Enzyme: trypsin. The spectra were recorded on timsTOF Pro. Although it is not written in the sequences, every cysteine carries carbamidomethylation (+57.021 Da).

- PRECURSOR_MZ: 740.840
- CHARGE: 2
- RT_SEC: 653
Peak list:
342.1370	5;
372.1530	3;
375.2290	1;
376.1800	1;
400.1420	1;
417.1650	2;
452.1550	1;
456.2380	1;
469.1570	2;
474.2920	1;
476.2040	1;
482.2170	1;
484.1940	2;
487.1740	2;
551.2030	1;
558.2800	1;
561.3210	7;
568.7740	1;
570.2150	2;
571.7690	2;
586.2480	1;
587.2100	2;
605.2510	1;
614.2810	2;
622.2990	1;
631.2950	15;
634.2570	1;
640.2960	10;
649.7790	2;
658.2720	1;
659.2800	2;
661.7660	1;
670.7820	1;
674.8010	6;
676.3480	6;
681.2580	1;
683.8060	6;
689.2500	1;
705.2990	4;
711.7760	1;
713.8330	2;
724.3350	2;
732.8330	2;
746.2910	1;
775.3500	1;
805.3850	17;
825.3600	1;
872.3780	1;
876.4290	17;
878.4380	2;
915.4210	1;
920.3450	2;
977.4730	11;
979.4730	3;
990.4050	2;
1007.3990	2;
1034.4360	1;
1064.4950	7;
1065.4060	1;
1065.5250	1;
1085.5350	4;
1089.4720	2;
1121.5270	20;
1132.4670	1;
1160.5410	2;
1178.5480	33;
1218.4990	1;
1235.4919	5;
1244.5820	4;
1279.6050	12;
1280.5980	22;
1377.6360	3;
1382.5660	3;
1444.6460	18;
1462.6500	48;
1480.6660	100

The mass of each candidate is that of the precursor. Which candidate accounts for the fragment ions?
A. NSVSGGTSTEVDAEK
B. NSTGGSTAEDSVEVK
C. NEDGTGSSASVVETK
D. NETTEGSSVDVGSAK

Choice B (NSTGGSTAEDSVEVK). Count of matched b and y ions: 3 for A, 17 for B, 1 for C and 1 for D.

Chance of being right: 0.99
Interpreted peaks: y3 at 375.2290, y4 at 474.2920, y5 at 561.3210, y6 at 676.3480, y7 at 805.3850, y8 at 876.4290, y9 at 977.4730, y10 at 1064.4950, y11 at 1121.5270, y12 at 1178.5480, y13 at 1279.6050, y13++ at 640.2960, b5 at 417.1650, b7 at 605.2510, b10 at 920.3450, b11 at 1007.3990, b13 at 1235.4919, y12-H2O at 1160.5410, y13-H2O++ at 631.2950, b4-H2O at 342.1370, b5-NH3 at 400.1420, b6-NH3 at 487.1740, b8-H2O at 658.2720, b13-NH3 at 1218.4990, p at 1480.6660